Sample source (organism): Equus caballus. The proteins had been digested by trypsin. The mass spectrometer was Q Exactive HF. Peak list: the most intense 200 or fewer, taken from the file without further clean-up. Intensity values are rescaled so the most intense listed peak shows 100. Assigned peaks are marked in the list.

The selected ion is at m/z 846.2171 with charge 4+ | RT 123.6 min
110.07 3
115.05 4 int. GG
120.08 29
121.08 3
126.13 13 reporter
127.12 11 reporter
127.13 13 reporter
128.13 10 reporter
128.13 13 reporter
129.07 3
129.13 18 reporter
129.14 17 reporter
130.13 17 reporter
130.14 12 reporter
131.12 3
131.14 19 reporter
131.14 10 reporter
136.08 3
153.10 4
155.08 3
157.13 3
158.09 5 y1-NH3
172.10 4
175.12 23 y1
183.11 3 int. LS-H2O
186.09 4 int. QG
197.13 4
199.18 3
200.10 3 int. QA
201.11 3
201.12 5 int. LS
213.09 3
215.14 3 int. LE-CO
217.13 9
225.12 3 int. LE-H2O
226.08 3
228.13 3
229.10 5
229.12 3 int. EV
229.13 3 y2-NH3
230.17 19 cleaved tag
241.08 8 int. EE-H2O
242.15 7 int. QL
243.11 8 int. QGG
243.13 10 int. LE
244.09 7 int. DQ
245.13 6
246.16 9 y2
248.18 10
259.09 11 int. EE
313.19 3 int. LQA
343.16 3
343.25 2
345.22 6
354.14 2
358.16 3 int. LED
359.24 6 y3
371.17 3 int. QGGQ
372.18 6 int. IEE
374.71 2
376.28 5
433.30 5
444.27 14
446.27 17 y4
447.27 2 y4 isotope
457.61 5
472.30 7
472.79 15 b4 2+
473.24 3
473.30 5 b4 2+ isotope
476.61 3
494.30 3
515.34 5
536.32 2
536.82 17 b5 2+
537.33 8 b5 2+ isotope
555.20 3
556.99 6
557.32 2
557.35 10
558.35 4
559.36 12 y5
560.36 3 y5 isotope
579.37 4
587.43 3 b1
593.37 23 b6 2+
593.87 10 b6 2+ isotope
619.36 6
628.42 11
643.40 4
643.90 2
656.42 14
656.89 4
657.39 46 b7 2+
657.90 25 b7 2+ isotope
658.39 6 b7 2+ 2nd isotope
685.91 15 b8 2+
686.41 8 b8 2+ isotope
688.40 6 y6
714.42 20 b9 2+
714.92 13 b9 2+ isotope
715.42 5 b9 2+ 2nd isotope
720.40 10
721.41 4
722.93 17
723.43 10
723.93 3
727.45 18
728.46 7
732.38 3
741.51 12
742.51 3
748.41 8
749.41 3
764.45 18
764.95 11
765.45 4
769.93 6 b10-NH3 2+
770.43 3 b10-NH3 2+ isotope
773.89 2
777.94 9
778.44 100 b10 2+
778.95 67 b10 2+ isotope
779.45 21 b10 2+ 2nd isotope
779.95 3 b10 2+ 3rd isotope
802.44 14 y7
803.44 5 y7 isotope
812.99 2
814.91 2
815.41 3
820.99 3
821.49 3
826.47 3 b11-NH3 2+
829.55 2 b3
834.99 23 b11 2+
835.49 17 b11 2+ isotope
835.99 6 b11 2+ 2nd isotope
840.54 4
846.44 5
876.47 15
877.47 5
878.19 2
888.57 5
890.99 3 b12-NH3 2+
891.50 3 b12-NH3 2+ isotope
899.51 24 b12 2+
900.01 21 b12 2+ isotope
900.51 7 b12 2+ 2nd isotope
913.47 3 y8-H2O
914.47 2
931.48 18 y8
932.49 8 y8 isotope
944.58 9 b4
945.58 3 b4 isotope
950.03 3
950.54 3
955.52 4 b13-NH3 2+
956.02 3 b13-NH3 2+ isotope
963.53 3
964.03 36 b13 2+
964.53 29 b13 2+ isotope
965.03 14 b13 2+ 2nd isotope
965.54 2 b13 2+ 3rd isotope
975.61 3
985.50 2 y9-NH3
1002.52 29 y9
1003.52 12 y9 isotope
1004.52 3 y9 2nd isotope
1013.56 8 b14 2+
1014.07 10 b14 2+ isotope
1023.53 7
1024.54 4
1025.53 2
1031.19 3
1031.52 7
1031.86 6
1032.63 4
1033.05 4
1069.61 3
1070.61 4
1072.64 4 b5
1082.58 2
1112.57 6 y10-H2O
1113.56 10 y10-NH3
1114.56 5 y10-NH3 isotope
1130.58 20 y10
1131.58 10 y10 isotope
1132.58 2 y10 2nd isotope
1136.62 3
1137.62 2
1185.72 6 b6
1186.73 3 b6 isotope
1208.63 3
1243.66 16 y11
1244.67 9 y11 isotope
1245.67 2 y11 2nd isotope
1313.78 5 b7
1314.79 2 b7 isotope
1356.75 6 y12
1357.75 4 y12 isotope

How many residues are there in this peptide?
26 residues long.

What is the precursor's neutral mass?
The expression (m/z − 1.00728) × 4 evaluates to 3380.839 Da.

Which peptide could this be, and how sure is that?
* (tmt)-K(tmt)LEDQLQGGQIEEVILQAENELSLAR [0.99]